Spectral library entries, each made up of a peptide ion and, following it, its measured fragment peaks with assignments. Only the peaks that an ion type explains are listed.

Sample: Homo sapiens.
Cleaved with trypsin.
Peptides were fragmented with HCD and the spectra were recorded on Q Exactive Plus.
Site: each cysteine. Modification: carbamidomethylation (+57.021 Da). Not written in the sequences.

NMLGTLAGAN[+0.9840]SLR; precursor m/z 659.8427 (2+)
104.053 19 immonium M
175.119 82 y1
215.139 25 internal TL
218.096 75 a2
246.091 67 b2
359.174 41 b3
375.235 86 y3
490.265 22 y4
618.322 44 y6
689.357 73 y7
802.445 29 y8
903.495 31 y9
960.510 100 y10
1073.595 44 y11
Probability: 99%

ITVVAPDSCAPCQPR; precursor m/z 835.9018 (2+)
171.112 3 internal VA
171.149 3 internal VV-28
175.118 6 y1
197.128 17 b2-18
199.143 3 internal VV
201.123 6 internal TV
215.139 10 b2
268.165 2 internal VAP
272.171 7 y2
296.196 35 b3-18
300.192 11 internal TVV
314.207 8 b3
367.233 14 internal VVAP
371.229 13 internal TVVA
385.281 5 a4
413.275 8 b4
531.183 2 internal PDSCA
594.250 13 y10^2
629.768 8 y11^2
657.312 20 y5
728.345 7 y6
888.380 5 y7
975.412 19 y8
1090.436 6 y9
1187.492 100 y10
1258.530 32 y11
1357.602 11 y12
Probability: 99%